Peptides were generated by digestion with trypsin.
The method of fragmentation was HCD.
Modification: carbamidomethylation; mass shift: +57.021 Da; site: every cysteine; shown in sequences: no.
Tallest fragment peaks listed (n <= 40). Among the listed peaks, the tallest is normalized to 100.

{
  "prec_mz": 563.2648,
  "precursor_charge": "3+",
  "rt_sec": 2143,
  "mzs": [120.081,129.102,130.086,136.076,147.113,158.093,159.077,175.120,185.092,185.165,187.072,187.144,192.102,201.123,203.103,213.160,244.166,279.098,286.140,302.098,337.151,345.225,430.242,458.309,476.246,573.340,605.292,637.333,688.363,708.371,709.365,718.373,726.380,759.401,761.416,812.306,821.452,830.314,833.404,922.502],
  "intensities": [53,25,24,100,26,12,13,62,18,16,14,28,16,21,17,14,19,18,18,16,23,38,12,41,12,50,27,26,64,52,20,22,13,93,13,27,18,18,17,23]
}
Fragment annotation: y7 (759.401), y6 (688.363), y1 (175.120), y5 (573.340), y4 (458.309), y3 (345.225), b8-H2O (812.306), b3-H2O (337.151), int. VAD (286.140), b8 (830.314), int. ADD (302.098), y1-NH3 (158.093)
Proposed peptide: EPQGTDDSVADDIVAR (confidence 90%)
Mods: none; Theoretical neutral mass: 1686.7697 Da; Mass error: +1.7 ppm; Matched intensity: 41%; Bond coverage: 7 of 15; Residues the ladder does not order: E1-S8, V14-A15